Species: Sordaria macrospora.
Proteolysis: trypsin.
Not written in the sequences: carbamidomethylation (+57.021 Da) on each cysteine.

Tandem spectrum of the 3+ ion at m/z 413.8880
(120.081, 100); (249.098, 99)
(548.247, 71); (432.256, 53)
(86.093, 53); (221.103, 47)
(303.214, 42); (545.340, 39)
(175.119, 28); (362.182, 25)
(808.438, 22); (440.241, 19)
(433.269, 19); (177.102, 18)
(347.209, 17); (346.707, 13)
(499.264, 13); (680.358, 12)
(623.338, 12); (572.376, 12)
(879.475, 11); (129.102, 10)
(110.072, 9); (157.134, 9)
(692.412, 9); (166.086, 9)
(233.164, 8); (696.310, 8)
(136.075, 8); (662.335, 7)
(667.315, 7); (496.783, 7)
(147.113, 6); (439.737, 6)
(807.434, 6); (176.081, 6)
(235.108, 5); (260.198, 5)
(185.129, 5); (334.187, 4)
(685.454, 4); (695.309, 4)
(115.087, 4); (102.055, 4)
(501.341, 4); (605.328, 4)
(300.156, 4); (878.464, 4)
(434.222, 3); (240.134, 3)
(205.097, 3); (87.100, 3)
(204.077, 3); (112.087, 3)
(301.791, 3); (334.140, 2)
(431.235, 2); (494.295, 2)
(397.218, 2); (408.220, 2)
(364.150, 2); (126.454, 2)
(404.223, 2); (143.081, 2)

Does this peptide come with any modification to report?
Yes, modified as follows: cyclisation to pyroglutamate on the N-terminus.

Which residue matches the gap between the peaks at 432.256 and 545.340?
gap=113.084; residue=leucine or isoleucine (L/I); residue mass=113.084

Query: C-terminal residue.
That is arginine (R).

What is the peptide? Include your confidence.
[-17.0265]-QHIADFLEKR
ID confidence: very strong

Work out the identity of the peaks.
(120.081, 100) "immonium F"; (249.098, 99) "b2"
(548.247, 71) "b5"; (432.256, 53) "y3"
(86.093, 53) "n/a"; (221.103, 47) "a2"
(303.214, 42) "y2"; (545.340, 39) "y4"
(175.119, 28) "y1"; (362.182, 25) "b3"
(808.438, 22) "n/a"; (440.241, 19) "n/a"
(433.269, 19) "n/a"; (177.102, 18) "n/a"
(347.209, 17) "n/a"; (346.707, 13) "y5 2+"
(499.264, 13) "n/a"; (680.358, 12) "n/a"
(623.338, 12) "n/a"; (572.376, 12) "n/a"
(879.475, 11) "n/a"; (129.102, 10) "n/a"
(110.072, 9) "immonium H"; (157.134, 9) "IA-CO internal"
(692.412, 9) "y5"; (166.086, 9) "n/a"
(233.164, 8) "n/a"; (696.310, 8) "n/a"
(136.075, 8) "n/a"; (662.335, 7) "n/a"
(667.315, 7) "a6"; (496.783, 7) "n/a"
(147.113, 6) "n/a"; (439.737, 6) "y7 2+"
(807.434, 6) "y6"; (176.081, 6) "n/a"
(235.108, 5) "n/a"; (260.198, 5) "n/a"
(185.129, 5) "IA internal"; (334.187, 4) "a3"
(685.454, 4) "n/a"; (695.309, 4) "b6"
(115.087, 4) "n/a"; (102.055, 4) "immonium E"
(501.341, 4) "n/a"; (605.328, 4) "n/a"
(300.156, 4) "IAD internal"; (878.464, 4) "n/a"
(434.222, 3) "n/a"; (240.134, 3) "n/a"
(205.097, 3) "n/a"; (87.100, 3) "n/a"
(204.077, 3) "n/a"; (112.087, 3) "immonium R-NH3"
(301.791, 3) "n/a"; (334.140, 2) "ADF internal"
(431.235, 2) "n/a"; (494.295, 2) "n/a"
(397.218, 2) "n/a"; (408.220, 2) "n/a"
(364.150, 2) "n/a"; (126.454, 2) "n/a"
(404.223, 2) "y6 2+"; (143.081, 2) "n/a"

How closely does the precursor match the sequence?
The deviation from the calculated m/z of 413.8875 is +1.1 ppm.

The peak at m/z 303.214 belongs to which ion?
The ion at m/z 303.214 is y2, corresponding to the last 2 residues (KR), charge 1+.

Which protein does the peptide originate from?
Glutamate pyruvate transaminase (SMACR_06144, A0A8S8ZJI5), residues 128 to 137.

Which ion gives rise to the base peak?
m/z 120.081 represents immonium F, namely the immonium ion of phenylalanine.